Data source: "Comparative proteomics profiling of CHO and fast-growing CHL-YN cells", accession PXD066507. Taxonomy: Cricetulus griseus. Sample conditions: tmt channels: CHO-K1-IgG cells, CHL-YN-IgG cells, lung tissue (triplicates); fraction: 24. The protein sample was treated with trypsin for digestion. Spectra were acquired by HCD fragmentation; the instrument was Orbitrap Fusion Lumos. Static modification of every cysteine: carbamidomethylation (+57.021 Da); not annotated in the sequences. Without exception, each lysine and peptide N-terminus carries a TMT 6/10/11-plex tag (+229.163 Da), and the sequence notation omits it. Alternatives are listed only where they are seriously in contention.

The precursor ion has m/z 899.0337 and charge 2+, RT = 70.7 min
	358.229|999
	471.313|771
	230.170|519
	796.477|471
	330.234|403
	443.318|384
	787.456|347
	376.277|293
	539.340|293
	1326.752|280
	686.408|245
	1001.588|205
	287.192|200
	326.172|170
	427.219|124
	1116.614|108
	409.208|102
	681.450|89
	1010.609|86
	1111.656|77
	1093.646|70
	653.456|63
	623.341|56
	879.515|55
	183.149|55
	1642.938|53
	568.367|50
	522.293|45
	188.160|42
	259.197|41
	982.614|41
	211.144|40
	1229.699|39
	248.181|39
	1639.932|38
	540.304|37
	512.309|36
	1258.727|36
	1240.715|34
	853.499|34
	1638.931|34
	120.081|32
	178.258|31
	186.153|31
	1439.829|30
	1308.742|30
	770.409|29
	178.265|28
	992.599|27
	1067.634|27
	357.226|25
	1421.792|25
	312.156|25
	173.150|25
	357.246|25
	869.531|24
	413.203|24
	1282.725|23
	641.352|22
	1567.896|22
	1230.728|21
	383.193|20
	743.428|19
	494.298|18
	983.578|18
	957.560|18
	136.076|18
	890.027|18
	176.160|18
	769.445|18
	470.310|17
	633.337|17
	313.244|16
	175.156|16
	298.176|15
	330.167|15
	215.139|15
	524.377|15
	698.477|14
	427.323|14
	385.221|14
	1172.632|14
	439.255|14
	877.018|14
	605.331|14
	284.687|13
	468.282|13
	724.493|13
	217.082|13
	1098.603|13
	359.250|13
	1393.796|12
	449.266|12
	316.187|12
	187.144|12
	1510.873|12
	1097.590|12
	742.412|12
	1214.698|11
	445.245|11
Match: GALPLDTITFYK 0.99
Modified residues: only the fixed ones
Formula: C80[13C]8H139N15[15N]2O22
Calculated monoisotopic mass: 1796.0490 Da
Mass error: +2.2 ppm
Intensity explained: 86%
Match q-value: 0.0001
Protein: Endoplasmic reticulum resident protein 29 (Erp29, G3H284)
Position in protein: 37-48
Measured neutral mass: 1796.053 Da
Residues whose order the peaks leave open: T7-I8
Matched peaks: 358.229 = b2, 471.313 = b3, 230.170 = intact tag, 796.477 = b6, 330.234 = a2, 443.318 = a3, 787.456 = y4, 376.277 = y1, 539.340 = y2, 1326.752 = y9, 686.408 = y3, 1001.588 = y6, 287.192 = b1, 326.172 = internal PLD, 427.219 = internal PLDT, 1116.614 = y7, 681.450 = b5, 1010.609 = b8, 1111.656 = b9, 1093.646 = b9-H2O, 653.456 = a5, 879.515 = b7-H2O, 183.149 = internal LP-CO, 568.367 = b4, 259.197 = a1, 982.614 = a8, 211.144 = internal LP, 1229.699 = y8, 540.304 = internal PLDTI, 1258.727 = b10, 1240.715 = b10-H2O, 120.081 = imm. F, 1439.829 = y10, 1308.742 = y9-H2O, 992.599 = b8-H2O, 1421.792 = b11, 312.156 = internal LDT-H2O, 641.352 = internal PLDTIT, 1230.728 = a10, 983.578 = y6-H2O, 136.076 = imm. Y, 890.027 = precursor-H2O²⁺, 769.445 = y4-H2O, 298.176 = internal TIT-H2O, 330.167 = internal LDT, 215.139 = internal TI, 439.255 = internal LPLD, 217.082 = internal DT, 1098.603 = y7-H2O, 359.250 = y1-NH3, 1393.796 = a11, 316.187 = internal TIT, 187.144 = internal TI-CO, 1510.873 = y11